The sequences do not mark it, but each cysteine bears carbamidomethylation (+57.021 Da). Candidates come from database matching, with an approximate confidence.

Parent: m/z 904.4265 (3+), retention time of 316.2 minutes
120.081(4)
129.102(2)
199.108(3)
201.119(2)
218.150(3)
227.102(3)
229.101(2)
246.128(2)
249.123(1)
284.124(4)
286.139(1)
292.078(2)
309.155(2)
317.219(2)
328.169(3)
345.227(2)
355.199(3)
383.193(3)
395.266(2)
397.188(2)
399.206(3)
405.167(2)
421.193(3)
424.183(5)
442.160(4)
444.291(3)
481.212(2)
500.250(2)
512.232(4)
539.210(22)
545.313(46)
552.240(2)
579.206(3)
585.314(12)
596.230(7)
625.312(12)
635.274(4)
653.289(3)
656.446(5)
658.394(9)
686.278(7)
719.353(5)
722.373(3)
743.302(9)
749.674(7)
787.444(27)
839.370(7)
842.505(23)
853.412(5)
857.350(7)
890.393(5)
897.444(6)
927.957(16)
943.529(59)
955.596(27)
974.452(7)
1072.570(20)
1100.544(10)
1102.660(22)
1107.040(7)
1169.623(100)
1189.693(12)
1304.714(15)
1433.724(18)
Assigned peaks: 120.081 imm(F), 129.102 y1-H2O, 199.108 int. PE-CO, 201.119 y2-NH3, 218.150 y2, 227.102 int. PE, 229.101 int. PM, 249.123 b2, 284.124 int. PEG, 286.139 int. EGV, 292.078 int. MC, 309.155 int. PPN, 317.219 y3, 328.169 int. PMV, 383.193 int. PEGV, 399.206 int. FGPP, 421.193 int. CLF, 424.183 int. PPND, 442.160 int. PNDD, 512.232 int. PEGVE, 539.210 int. PPNDD, 545.313 y5, 585.314 y11^2, 635.274 b5-H2O, 658.394 y6, 686.278 int. PPNDDF, 787.444 y7, 927.957 y17^2, 943.529 y9, 1072.570 y10, 1169.623 y11
Putative IDs:
- FTMCLFGPPNDDFPEGVELPMVAK [fairly high]
Formula: C123H183N27O36S3 | Mass error: +3.5 ppm

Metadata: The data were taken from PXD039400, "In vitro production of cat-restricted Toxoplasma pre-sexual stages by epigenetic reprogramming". Species listed for the study: Homo sapiens and Toxoplasma gondii RH. The sample: strain: RH AP2XII-1 mAID / AP2XI-2 mAID; material: infected human foreskin fibroblast cells; genotype: AP2XII-1 and AP2XI-2 conditional double knockdown (auxin-inducible degron); treatment: indole-3-acetic acid (AP2 depletion); time: 48 h; medium: DMEM with 10% fetal bovine serum. Proteins were digested with trypsin. MS instrument: Q Exactive HF.